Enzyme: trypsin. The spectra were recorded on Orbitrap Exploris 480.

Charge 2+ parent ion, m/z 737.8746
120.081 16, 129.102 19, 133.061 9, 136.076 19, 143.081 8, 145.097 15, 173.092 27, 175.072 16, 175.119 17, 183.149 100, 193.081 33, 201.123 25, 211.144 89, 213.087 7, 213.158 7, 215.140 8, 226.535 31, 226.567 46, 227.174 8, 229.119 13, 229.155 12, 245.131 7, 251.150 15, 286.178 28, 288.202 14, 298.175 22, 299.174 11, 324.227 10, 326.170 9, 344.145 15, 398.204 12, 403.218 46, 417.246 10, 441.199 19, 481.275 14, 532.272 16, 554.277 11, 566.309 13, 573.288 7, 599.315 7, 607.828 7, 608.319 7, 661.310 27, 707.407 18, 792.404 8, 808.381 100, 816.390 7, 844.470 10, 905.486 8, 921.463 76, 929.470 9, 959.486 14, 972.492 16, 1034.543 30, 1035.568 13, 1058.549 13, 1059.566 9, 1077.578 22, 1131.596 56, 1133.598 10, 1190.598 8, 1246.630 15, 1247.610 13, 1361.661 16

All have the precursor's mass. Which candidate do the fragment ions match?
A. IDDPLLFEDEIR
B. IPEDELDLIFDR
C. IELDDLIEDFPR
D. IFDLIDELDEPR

A fits best.

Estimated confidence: confident
Assigned peaks: 120.081 = imm F, 175.119 = y1, 201.123 = a2, 229.119 = b2, 288.202 = y2, 324.227 = int(PLL), 326.170 = int(DPL), 344.145 = b3, 417.246 = y3, 441.199 = b4, 532.272 = y4, 554.277 = b5, 566.309 = y9²⁺, 661.310 = y5, 808.381 = y6, 921.463 = y7, 1034.543 = y8, 1131.596 = y9, 1246.630 = y10, 1361.661 = y11